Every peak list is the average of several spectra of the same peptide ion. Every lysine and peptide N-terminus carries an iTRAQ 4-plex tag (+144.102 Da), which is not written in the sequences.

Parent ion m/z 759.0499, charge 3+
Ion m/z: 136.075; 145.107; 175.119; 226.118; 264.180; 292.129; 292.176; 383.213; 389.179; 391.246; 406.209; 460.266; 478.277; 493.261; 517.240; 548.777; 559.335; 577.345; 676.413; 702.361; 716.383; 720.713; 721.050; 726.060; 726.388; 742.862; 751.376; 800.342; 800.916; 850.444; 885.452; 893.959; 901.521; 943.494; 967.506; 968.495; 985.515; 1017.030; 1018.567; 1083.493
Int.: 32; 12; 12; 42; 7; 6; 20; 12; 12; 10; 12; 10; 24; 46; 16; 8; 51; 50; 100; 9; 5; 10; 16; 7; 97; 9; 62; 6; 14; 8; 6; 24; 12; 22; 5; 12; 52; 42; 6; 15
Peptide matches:
* FVSVVPQYQPSVSSAGS(ph)RR | 0.45
* FVSVVPQYQPSVSS(ph)AGSRR | 0.25
* FVSVVPQYQPSVS(ph)SAGSRR | 0.20
* FVSVVPQYQPS(ph)VSSAGSRR | 0.05
The peaks do not settle the modification site.
From protein: Raftlin (Rftn1, Q6A0D4)
Species: Mus musculus
Interpreted peaks, assuming the first: 175.119 [y1], 800.342 [y7], 1083.493 [y10], 292.176 [b1], 391.246 [b2], 478.277 [b3], 577.345 [b4], 676.413 [b5], 901.521 [b7], 702.361 [y7-H3PO4], 985.515 [y10-H3PO4], 493.261 [y10-H3PO4^2+], 751.376 [y14-H3PO4^2+], 800.916 [y15-H3PO4^2+], 850.444 [y16-H3PO4^2+], 893.959 [y17-H3PO4^2+], 943.494 [y18-H3PO4^2+], 460.266 [b3-H2O], 559.335 [b4-H2O], 264.180 [a1], 726.388 [prec-H3PO4^3+], 226.118 [int PQ], 292.129 [int QY], 389.179 [int PQY], 517.240 [int PQYQ], 136.075 [Y immonium], 145.107 [whole tag]

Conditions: The origin of the sample is Mus musculus. The data were collected using HCD fragmentation.